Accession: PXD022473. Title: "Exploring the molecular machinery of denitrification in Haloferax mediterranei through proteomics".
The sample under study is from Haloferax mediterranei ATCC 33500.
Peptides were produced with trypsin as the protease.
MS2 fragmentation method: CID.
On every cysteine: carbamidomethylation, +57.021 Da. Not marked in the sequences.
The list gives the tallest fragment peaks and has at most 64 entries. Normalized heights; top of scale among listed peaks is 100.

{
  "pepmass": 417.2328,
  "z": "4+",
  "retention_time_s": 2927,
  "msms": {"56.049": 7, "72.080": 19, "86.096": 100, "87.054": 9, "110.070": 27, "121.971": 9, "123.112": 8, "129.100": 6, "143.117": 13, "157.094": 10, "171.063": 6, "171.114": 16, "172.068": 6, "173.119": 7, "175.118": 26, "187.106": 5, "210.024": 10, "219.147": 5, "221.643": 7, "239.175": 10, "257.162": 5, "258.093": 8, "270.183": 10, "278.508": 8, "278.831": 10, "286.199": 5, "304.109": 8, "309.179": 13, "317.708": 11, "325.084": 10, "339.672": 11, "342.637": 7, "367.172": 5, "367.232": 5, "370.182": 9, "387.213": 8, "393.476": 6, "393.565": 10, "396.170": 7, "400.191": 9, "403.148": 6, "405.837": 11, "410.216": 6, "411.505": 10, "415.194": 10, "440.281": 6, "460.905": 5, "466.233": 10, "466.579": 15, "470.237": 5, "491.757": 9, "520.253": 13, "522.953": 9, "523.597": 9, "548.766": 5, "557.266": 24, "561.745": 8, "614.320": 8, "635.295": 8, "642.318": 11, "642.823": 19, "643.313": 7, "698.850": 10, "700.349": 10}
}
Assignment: VGIIGLGNIGHHHADR - confident, 99%
Mass error: +9.7 ppm; Share of listed intensity explained: 42%; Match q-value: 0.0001; Protein: Oxidoreductase (HFX_2703, I3R821); Position in protein: 9-24; Taxon: Haloferax mediterranei; Precursor neutral mass: 1664.902 Da; Residues whose order the peaks leave open: G7-I9, G10-H11, H12-D15
Matched peaks:
72.080: immonium V
86.096: immonium L/I
87.054: immonium N
110.070: immonium H
129.100: a2
157.094: b2
175.118: y1
270.183: b3
415.194: y7²⁺
440.281: b5
520.253: y9-NH3²⁺
522.953: y15³⁺
557.266: y10²⁺
635.295: y5
642.318: y12²⁺
698.850: y13²⁺